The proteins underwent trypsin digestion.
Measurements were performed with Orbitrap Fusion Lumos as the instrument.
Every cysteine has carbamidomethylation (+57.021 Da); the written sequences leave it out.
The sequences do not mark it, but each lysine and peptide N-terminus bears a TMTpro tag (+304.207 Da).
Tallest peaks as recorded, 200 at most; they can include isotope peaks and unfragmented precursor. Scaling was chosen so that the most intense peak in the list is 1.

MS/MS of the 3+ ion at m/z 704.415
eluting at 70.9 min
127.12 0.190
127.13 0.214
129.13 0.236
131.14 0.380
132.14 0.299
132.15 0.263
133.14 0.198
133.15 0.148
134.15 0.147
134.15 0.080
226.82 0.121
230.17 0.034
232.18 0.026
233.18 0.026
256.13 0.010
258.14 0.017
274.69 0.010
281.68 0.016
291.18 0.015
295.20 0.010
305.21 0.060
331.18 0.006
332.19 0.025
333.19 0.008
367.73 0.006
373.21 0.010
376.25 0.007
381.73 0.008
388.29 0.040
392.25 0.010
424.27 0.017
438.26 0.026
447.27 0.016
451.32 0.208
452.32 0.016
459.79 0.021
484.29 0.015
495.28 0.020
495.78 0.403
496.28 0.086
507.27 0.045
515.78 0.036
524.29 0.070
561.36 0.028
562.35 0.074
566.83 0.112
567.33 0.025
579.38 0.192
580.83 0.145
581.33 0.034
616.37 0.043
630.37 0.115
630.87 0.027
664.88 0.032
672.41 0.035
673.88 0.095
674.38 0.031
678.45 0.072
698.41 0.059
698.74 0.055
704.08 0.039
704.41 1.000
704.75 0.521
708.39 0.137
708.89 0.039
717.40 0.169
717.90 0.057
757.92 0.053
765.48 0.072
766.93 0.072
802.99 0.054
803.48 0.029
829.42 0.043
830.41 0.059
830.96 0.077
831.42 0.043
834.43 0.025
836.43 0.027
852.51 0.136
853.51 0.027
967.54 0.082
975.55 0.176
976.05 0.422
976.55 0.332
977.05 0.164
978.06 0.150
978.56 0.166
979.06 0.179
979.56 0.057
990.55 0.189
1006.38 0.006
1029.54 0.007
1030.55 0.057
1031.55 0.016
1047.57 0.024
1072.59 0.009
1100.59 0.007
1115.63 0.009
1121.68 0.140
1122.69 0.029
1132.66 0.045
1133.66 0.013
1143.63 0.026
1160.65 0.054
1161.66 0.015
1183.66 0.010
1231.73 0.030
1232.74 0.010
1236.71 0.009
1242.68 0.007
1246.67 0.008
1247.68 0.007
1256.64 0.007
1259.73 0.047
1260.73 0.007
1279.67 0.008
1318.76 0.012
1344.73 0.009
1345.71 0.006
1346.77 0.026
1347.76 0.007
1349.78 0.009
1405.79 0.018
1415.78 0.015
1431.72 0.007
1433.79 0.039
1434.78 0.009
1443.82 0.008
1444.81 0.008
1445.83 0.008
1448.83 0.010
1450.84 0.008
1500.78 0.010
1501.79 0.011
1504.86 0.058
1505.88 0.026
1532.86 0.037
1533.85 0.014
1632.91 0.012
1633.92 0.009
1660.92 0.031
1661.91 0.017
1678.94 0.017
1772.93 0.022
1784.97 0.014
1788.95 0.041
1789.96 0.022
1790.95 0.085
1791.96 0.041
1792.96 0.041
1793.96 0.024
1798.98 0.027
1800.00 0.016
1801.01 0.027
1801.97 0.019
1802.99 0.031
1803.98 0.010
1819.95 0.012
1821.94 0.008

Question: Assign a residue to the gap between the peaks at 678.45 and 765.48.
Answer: Observed difference: 87.03. Matching residue: serine (S). Residue mass: 87.03.

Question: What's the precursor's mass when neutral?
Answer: The m/z less the proton mass (1.00728), all multiplied by 3, is 2110.223 Da.

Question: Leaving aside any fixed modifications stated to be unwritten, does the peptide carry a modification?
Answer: Nope.

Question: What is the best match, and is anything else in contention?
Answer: SDRVLDGIVSSVQK (firm, 99%)

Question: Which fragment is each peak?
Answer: tag reporter = 127.12, tag reporter = 127.13, tag reporter = 129.13, tag reporter = 131.14, tag reporter = 132.14, tag reporter = 132.15, tag reporter = 133.14, tag reporter = 133.15, tag reporter = 134.15, tag reporter = 134.15, y2-NH3++ = 281.68, cleaved tag = 305.21, b3++ = 332.19, b4-NH3++ = 373.21, b4++ = 381.73, b1+ = 392.25, b5++ = 438.26, y1+ = 451.32, y1+ isotope = 452.32, int DRVL = 484.29, b6++ = 495.78, b6++ isotope = 496.28, b2+ = 507.27, b7-NH3++ = 515.78, b7++ = 524.29, y2-H2O+ = 561.36, y2-NH3+ = 562.35, y2+ = 579.38, b8++ = 580.83, b8++ isotope = 581.33, b9++ = 630.37, b9++ isotope = 630.87, b10-H2O++ = 664.88, b10++ = 673.88, b10++ isotope = 674.38, y3+ = 678.45, precursor-H2O+++ = 698.41, precursor+++ = 704.41, precursor+++ isotope = 704.75, b11-H2O++ = 708.39, b11-H2O++ isotope = 708.89, b11++ = 717.40, b11++ isotope = 717.90, b12-H2O++ = 757.92, y4+ = 765.48, b12++ = 766.93, y12++ = 802.99, y12++ isotope = 803.48, b13++ = 830.96, y5+ = 852.51, y5+ isotope = 853.51, b6+ = 990.55, b7-NH3+ = 1030.55, b7-NH3+ isotope = 1031.55, b7+ = 1047.57, y8+ = 1121.68, y8+ isotope = 1122.69, a8+ = 1132.66, a8+ isotope = 1133.66, b8-NH3+ = 1143.63, b8+ = 1160.65, b8+ isotope = 1161.66, a9+ = 1231.73, a9+ isotope = 1232.74, y9+ = 1236.71, b9+ = 1259.73, b9+ isotope = 1260.73, a10+ = 1318.76, b10+ = 1346.77, y10+ = 1349.78, a11+ = 1405.79, b11-H2O+ = 1415.78, b11+ = 1433.79, a12+ = 1504.86, b12+ = 1532.86, b12+ isotope = 1533.85, a13+ = 1632.91, a13+ isotope = 1633.92, b13+ = 1660.92, b13+ isotope = 1661.91